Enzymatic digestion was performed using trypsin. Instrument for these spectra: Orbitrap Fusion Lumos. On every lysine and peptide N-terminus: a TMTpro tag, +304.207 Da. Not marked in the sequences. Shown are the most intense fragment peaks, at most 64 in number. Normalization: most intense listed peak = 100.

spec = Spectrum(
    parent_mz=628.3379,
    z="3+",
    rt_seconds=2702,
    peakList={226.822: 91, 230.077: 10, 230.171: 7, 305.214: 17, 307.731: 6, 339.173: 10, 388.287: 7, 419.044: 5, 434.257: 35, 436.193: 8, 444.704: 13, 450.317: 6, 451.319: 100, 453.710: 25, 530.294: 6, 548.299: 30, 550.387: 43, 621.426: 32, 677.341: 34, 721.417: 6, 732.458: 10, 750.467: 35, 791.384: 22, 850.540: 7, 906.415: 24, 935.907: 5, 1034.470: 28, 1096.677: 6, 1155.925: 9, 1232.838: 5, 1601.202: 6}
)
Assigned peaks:
y1	451.319
y2	550.387
y3	621.426
y4	750.467
b1	434.257
b2	548.299
b3	677.341
b4	791.384
b5	906.415
b6	1034.470
y4-H2O	732.458
b2-H2O	530.294
int(ND)	230.077
tag ion	305.214
Top hit: ENENDQVEAVK
Est. probability: 99%
Mass error: -0.6 ppm
Share of listed intensity explained: 66%
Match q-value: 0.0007
Peptide ends: one end was not made by the enzyme
Order taken from the database: none